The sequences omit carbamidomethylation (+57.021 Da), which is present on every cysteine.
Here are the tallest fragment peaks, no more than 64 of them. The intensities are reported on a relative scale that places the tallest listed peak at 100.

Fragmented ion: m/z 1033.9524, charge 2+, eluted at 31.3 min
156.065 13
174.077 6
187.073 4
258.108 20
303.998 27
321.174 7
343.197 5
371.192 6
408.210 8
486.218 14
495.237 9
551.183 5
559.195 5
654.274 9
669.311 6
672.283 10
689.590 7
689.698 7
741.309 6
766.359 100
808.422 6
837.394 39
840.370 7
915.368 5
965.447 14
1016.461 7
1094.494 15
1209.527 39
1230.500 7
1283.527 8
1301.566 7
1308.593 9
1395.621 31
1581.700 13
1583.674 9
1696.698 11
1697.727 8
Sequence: AGELDGESVDEQAPSSSSSSK
Estimated confidence: firm, 99%
Lower-ranked matches: none found
Modifications: none
Chemical formula: C81H131N23O40
Share of listed intensity explained: 79%
Backbone bonds with an ion: 14 of 20
Taxon: Bos taurus
Neutral mass: 2065.890 Da
Order not shown by the fragments: A1-E3, G6-E7, S19-K21
Labelled peaks:
156.065 13 ?
174.077 6 ?
187.073 4 internal-GE
258.108 20 b(3)
303.998 27 ?
321.174 7 y(3)
343.197 5 a(4)
371.192 6 b(4)
408.210 8 y(4)
486.218 14 b(5)
495.237 9 y(5)
551.183 5 ?
559.195 5 ?
654.274 9 b(7)-H2O
669.311 6 y(7)
672.283 10 b(7)
689.590 7 ?
689.698 7 ?
741.309 6 b(8)-H2O
766.359 100 y(8)
808.422 6 ?
837.394 39 y(9)
840.370 7 b(9)-H2O
915.368 5 ?
965.447 14 y(10)
1016.461 7 ?
1094.494 15 y(11)
1209.527 39 y(12)
1230.500 7 b(12)
1283.527 8 b(13)-H2O
1301.566 7 b(13)
1308.593 9 y(13)
1395.621 31 y(14)
1581.700 13 y(16)
1583.674 9 ?
1696.698 11 y(17)
1697.727 8 ?

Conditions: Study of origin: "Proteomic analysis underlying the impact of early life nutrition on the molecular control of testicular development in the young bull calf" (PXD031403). The specimen is from Bos taurus. Experimental condition: material: testes parenchyma. Proteolytic enzyme: trypsin. Instrument: Q Exactive; fragmentation: HCD.